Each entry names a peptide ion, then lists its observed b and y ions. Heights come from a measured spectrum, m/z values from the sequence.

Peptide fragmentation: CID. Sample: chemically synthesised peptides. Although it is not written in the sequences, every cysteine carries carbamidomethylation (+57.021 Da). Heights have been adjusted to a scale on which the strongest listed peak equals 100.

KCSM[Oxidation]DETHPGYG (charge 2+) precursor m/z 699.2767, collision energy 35
239.103 7 y2
289.133 3 b2
296.124 3 y3
393.177 74 y4
503.192 6 b8++
511.698 3 y9++
530.236 5 y5
551.718 3 b9++
580.229 25 b10++
631.283 13 y6
635.229 14 y11++
638.227 13 b5
661.761 59 b11++
760.326 11 y7
767.270 9 b6
868.318 6 b7
875.353 4 y8
1005.376 100 b8
1022.388 3 y9
1109.420 13 y10
1159.451 1 b10
1269.451 16 y11

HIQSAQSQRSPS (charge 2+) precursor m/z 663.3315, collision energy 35
203.103 2 y2
251.150 33 b2
290.135 2 y3
376.688 2 b7++
379.209 4 b3
446.236 12 y4
466.241 4 b4
518.768 26 b9++
537.278 7 b5
538.260 3 y10++
562.284 46 b10++
574.294 6 y5
594.802 7 y11++
610.810 11 b11++
752.369 3 b7
789.385 15 y7
860.422 12 y8
880.427 6 b8
947.454 42 y9
1036.528 7 b9
1075.513 100 y10
1123.560 11 b10
1188.597 12 y11

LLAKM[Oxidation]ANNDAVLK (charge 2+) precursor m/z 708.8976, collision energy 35
227.175 8 b2
260.197 17 y2
298.213 4 b3
359.265 4 y3
426.307 8 b4
430.302 25 y4
529.769 12 b10++
545.329 4 y5
560.295 42 y10++
573.343 12 b5
579.303 12 b11++
595.814 100 y11++
644.380 12 b6
652.356 38 y12++
659.372 12 y6
758.423 4 b7
773.415 17 y7
844.452 50 y8
987.493 25 b9
991.488 71 y9
1058.530 12 b10
1119.583 8 y10
1157.598 29 b11
1190.620 12 y11
1270.682 17 b12

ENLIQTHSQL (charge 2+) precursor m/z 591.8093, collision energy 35
244.093 7 b2
260.160 8 y2
293.153 3 y5++
347.193 10 y3
357.177 11 b3
413.725 3 y7++
418.717 1 b7++
462.233 12 b8++
470.261 65 b4
484.251 31 y4
526.262 100 b9++
527.288 51 y9++
585.299 14 y5
598.320 5 b5
699.367 4 b6
713.358 87 y6
826.442 14 y7
836.426 5 b7
923.458 11 b8
939.526 10 y8
1051.517 10 b9
1053.569 2 y9

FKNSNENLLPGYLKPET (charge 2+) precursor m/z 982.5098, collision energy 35
346.161 9 y3
474.256 6 y4
587.340 3 y5
720.331 3 b6
750.403 3 y6
807.425 3 y7
809.933 3 b14++
834.374 3 b7
858.459 2 b15++
904.477 100 y8
908.976 2 y16++
922.981 8 b16++
947.458 10 b8
1017.562 13 y9
1060.542 74 b9
1130.646 3 y10
1157.595 2 b10
1214.616 2 b11
1244.688 6 y11
1373.731 2 y12
1377.680 7 b12
1487.774 2 y13
1490.764 13 b13
1574.806 2 y14
1618.859 23 b14
1688.849 5 y15

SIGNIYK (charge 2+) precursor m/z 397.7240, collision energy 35
201.123 26 b2
310.176 2 y2
354.208 1 y6++
594.325 100 y5

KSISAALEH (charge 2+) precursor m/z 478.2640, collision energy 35
156.077 29 y1
208.629 1 b4++
216.134 12 b2
244.147 3 b5++
270.642 2 y5++
285.119 9 y2
314.158 2 y6++
329.218 10 b3
336.208 1 b7++
370.701 4 y7++
398.203 12 y3
400.729 2 b8++
414.217 6 y8++
416.250 5 b4
469.241 100 y4
487.287 4 b5
540.278 18 y5
558.325 8 b6
627.310 42 y6
671.409 12 b7
740.394 49 y7
800.451 46 b8
827.426 69 y8

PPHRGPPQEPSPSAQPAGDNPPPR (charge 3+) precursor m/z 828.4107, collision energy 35
272.172 2 y2
273.151 2 b5++
369.224 4 y3
370.204 2 b7++
434.233 4 b8++
460.733 6 y9++
466.277 22 y4
488.273 5 b4
498.754 23 b9++
545.294 4 b5
547.281 4 b10++
580.320 39 y5
590.797 10 b11++
603.797 1 y12++
639.323 1 b12++
642.347 2 b6
652.323 20 y13++
682.839 6 b13++
695.347 5 y6
718.357 15 b14++
739.400 2 b7
744.365 19 y15++
752.369 11 y7
782.387 91 b15++
808.887 2 y16++
866.432 5 b17++
867.458 6 b8
894.942 2 b18++
920.458 100 y9
921.442 42 y18++
952.456 44 b19++
969.969 14 y19++
996.501 28 b9
998.480 10 y20++
1009.477 22 b20++
1048.517 7 y10
1058.004 4 b21++
1076.530 5 y21++
1106.530 2 b22++
1119.554 7 y11
1145.060 12 y22++
1180.586 4 b11
1193.586 5 y23++
1206.586 5 y12
1303.639 10 y13
1390.671 2 y14
1435.708 2 b14
1487.724 11 y15
1563.766 2 b15

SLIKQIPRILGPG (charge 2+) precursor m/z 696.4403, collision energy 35
201.123 2 b2
230.114 2 y3
314.207 6 b3
342.226 1 b6++
343.198 3 y4
355.221 2 y7++
442.302 5 b4
456.282 3 y5
468.803 4 b8++
475.793 1 y9++
525.345 10 b9++
539.840 45 y10++
570.361 22 b5
581.887 27 b10++
596.382 39 y11++
610.398 20 b11++
612.383 7 y6
652.924 19 y12++
658.924 42 b12++
683.445 27 b6
709.436 100 y7
780.498 1 b7
822.520 48 y8
936.599 4 b8
950.578 79 y9
1049.683 7 b9
1078.673 16 y10
1162.767 8 b10
1191.757 2 y11
1219.788 8 b11

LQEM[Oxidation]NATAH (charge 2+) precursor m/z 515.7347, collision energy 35
156.077 3 y1
227.114 3 y2
242.150 26 b2
328.162 12 y3
371.193 6 b3
395.163 2 y7++
399.199 4 y4
459.193 22 y8++
632.271 2 b5
660.277 14 y6
703.308 5 b6
789.320 100 y7
804.356 1 b7
875.393 4 b8

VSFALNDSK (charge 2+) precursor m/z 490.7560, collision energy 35
147.113 1 y1
187.108 27 b2
234.145 12 y2
334.176 8 b3
349.172 4 y3
397.706 60 y7++
405.213 22 b4
441.222 5 y8++
463.215 61 y4
518.297 9 b5
576.299 48 y5
632.340 2 b6
647.336 47 y6
747.367 11 b7
794.404 100 y7
834.399 2 b8
881.436 21 y8

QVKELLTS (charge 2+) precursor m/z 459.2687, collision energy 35
207.098 50 y2
406.747 100 b7++
433.266 20 y4
690.403 20 y6
711.440 40 b6

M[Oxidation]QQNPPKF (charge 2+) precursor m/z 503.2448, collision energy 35
166.086 3 y1
244.647 1 y4++
276.101 17 b2
294.181 7 y2
391.234 17 y3
404.160 18 b3
420.705 13 b7++
429.727 3 y7++
488.287 100 y4
518.203 61 b4
602.330 20 y5
615.255 13 b5
712.308 12 b6
730.388 13 y6
840.403 2 b7
858.447 2 y7